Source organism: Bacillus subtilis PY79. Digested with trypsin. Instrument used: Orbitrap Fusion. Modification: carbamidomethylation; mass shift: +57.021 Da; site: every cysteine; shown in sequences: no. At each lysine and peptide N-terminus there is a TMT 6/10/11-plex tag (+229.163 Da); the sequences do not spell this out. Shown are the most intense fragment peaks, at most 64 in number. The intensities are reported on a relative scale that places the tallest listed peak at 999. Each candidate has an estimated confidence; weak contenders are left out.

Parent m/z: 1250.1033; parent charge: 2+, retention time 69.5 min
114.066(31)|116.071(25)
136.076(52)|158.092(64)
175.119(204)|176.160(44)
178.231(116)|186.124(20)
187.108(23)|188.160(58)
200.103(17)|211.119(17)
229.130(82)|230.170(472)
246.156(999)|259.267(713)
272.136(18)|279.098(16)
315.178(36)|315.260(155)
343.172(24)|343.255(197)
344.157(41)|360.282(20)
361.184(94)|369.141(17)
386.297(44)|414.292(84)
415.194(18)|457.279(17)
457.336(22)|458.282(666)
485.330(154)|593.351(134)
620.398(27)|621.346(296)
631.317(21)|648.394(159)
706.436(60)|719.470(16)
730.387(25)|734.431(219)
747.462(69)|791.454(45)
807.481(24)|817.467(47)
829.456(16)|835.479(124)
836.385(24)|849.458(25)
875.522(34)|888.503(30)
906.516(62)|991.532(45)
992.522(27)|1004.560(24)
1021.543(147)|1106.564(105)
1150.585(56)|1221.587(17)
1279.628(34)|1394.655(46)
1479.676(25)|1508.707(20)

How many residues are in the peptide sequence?
Its length is 20 residues.

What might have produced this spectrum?
IDYLTADEEDNYVVAQANAR, probability 0.90

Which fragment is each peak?
y1 (175.119), y2 (246.156), y9 (991.532), b1 (343.255), b2 (458.282), b3 (621.346), b4 (734.431), b5 (835.479), b6 (906.516), b7 (1021.543), b8 (1150.585), b9 (1279.628), b10 (1394.655), b11 (1508.707), y1-NH3 (158.092), y2-NH3 (229.130), y3-NH3 (343.172), b5-H2O (817.467), b6-H2O (888.503), a1 (315.260), a3 (593.351), a4 (706.436), a5 (807.481), int. AQ (200.103), int. DY (279.098), Imm-Y (136.076), tag ion (230.170)

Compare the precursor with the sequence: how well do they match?
Calculated m/z: 1250.1137; error: -8.3 ppm.

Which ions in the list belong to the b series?
b1, b2, b3, b4, b5, b6, b7, b8, b9, b10 and b11.

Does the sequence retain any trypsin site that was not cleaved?
It has none.

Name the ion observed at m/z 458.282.
Peak m/z 458.282 -> b2: the first 2 residues (ID), charge 1+.